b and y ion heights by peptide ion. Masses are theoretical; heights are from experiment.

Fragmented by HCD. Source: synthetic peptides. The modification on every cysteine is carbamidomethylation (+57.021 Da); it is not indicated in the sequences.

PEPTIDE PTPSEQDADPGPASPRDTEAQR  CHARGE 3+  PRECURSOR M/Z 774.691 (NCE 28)
199.108 9 b2
374.215 2 y3
486.746 2 y8²⁺
604.305 2 y5
691.345 100 y13²⁺
748.858 5 y14²⁺
755.321 2 b7
784.377 9 y15²⁺
841.890 8 y16²⁺
905.919 9 y17²⁺
941.385 9 b9
970.441 5 y18²⁺
1013.957 8 y19²⁺
1062.483 29 y20²⁺
1113.007 2 y21²⁺
1381.682 2 y13

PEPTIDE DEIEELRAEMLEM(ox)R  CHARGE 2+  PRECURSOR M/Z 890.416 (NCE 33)
175.119 89 y1
245.077 60 b2
322.154 62 y2
358.161 44 b3
487.203 11 b4
582.797 16 y9²⁺
647.318 18 y10²⁺
768.381 32 y12²⁺
832.903 76 y13²⁺
885.431 16 b7
895.401 16 y7
1085.511 45 b9
1216.551 12 b10
1329.635 14 b11
1458.678 100 b12

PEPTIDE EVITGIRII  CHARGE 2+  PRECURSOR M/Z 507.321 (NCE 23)
132.102 17 y1
229.118 53 b2
245.186 8 y2
336.724 9 y6²⁺
342.202 13 b3
393.266 29 y7²⁺
401.287 24 y3
443.250 6 b4
514.371 8 y4
571.393 70 y5
672.440 100 y6
785.524 69 y7

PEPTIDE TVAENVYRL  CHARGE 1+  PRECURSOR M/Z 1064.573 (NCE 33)
201.123 29 b2
272.160 25 b3
288.203 14 y2
401.203 21 b4
451.266 16 y3
515.246 50 b5
550.335 15 y4
614.314 47 b6
664.378 100 y5
777.378 7 b7
793.420 8 y6
864.457 12 y7
933.479 54 b8

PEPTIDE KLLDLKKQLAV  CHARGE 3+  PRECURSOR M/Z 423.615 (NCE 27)
118.086 45 y1
189.123 27 y2
242.186 10 b2
302.207 1 y3
343.732 6 y6²⁺
355.270 5 b3
400.274 100 y7²⁺
420.289 2 b7²⁺
457.787 7 y8²⁺
470.297 60 b4
484.319 6 b8²⁺
514.329 22 y9²⁺
540.861 16 b9²⁺
558.361 24 y5
570.871 37 y10²⁺
576.379 32 b10²⁺
583.381 7 b5
686.456 13 y6
711.476 4 b6
799.540 3 y7
914.567 6 y8

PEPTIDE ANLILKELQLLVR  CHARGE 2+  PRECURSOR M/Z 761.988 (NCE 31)
175.119 22 y1
186.087 38 b2
274.187 7 y2
299.171 100 b3
412.255 37 b4
556.364 15 y9²⁺
612.906 14 y10²⁺
628.414 17 y5
669.448 9 y11²⁺
741.498 28 y6
782.477 12 b7
870.541 65 y7
998.636 70 y8
1111.720 79 y9
1224.804 19 y10